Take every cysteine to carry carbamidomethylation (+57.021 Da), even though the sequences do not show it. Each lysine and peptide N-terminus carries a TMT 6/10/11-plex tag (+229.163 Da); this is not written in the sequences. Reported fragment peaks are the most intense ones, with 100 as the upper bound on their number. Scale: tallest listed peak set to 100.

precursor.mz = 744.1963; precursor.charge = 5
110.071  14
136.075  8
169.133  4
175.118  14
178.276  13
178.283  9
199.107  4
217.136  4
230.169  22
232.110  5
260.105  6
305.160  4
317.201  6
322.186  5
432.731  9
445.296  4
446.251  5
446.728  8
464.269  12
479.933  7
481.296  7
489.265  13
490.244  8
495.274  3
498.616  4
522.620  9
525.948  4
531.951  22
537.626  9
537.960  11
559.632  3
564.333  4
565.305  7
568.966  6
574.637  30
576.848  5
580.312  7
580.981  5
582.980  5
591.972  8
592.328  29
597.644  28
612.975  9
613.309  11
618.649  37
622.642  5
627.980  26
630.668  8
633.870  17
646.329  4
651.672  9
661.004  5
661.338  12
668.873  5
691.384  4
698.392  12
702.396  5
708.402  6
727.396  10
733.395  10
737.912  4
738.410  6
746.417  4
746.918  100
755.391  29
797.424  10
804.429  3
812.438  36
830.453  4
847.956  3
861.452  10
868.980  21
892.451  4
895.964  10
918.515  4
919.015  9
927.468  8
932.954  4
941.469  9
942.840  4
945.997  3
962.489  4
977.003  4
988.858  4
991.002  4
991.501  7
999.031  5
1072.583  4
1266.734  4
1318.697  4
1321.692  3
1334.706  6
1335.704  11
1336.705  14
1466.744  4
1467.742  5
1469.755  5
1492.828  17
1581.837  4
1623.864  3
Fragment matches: 110.071 imm. H, 136.075 imm. Y, 175.118 y1, 230.169 cleaved tag, 232.110 int CV-28, 260.105 int CV, 305.160 y2-17, 317.201 b1, 322.186 y2, 445.296 int SK, 446.251 b7^3, 446.728 b5^2, 464.269 b2, 489.265 b8^3, 490.244 b6^2, 531.951 b9^3, 564.333 a3, 574.637 b10^3, 576.848 y8^2, 592.328 b3, 627.980 b11^3, 633.870 y9^2, 661.004 b12^3, 661.338 b12^3 13C, 668.873 b7^2, 698.392 y10^2, 702.396 int SKEQ, 708.402 y6, 727.396 a4, 733.395 b8^2, 737.912 y11-18^2, 738.410 y11-17^2, 746.918 y11^2, 755.391 b4, 797.424 b9^2, 812.438 y12^2, 861.452 b10^2, 868.980 y13^2, 892.451 b5, 918.515 y14^2, 919.015 y14^2 13C, 932.954 b11-17^2, 941.469 b11^2, 991.002 b12^2, 991.501 b12^2 13C, 1266.734 y9, 1492.828 y11, 1623.864 y12
Candidate: SFQYHSKEQQCVIMPENSKSSIVFR (prob. 99%)
Mods: only the fixed ones
Formula: C156[13C]12H265N40[15N]3O47S2
Calculated mass: 3715.9423 Da
Error: +0.8 ppm
Backbone bonds with an ion: 20 of 24
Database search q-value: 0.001
From protein: Plasminogen (PLG, A0A8C0N481)
Protein positions: 63-87
Residues the ladder does not order: S18-K19, S20-V23

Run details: The study's record names Canis lupus familiaris and Angiostrongylus vasorum. The proteins had been digested by trypsin. Which instrument and fragmentation? Orbitrap Fusion Lumos and HCD.